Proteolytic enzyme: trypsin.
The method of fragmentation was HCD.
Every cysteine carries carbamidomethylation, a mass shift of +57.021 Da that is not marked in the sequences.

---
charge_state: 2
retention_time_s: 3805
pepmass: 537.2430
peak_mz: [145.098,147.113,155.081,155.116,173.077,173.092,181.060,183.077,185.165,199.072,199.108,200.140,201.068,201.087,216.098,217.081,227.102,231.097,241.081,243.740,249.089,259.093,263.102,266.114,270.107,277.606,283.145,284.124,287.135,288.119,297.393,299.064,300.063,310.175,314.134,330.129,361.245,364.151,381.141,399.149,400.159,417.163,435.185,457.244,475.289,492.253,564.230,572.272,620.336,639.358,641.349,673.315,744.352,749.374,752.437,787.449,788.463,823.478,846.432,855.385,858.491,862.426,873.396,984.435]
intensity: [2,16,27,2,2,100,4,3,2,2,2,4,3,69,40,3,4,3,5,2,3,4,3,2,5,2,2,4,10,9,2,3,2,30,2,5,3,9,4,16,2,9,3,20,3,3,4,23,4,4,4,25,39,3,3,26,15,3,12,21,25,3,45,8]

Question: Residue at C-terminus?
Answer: Lysine, i.e. K.

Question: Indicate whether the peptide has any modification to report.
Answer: No, none.

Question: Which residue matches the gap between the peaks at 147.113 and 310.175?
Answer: The difference is 163.062, which corresponds to tyrosine (Y), residue mass 163.063.

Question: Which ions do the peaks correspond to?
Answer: 147.113 is y1, 173.092 is a2, 183.077 is b2-18, 199.072 is internal TD-18, 201.087 is b2, 217.081 is internal TD, 231.097 is internal EE-28, 241.081 is internal EE-18, 259.093 is internal EE, 263.102 is internal DF, 270.107 is internal ATD-18, 288.119 is internal ATD, 310.175 is y2, 330.129 is b3, 364.151 is internal TDF, 417.163 is internal EATD, 435.185 is internal ATDF, 457.244 is y3, 572.272 is y4, 673.315 is y5, 744.352 is y6, 855.385 is y7-18, 873.396 is y7, 984.435 is y8-18

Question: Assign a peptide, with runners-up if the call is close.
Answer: AEEATDFYK (confident)

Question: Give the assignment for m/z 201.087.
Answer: m/z 201.087: b2, the first 2 residues (AE), charge 1+.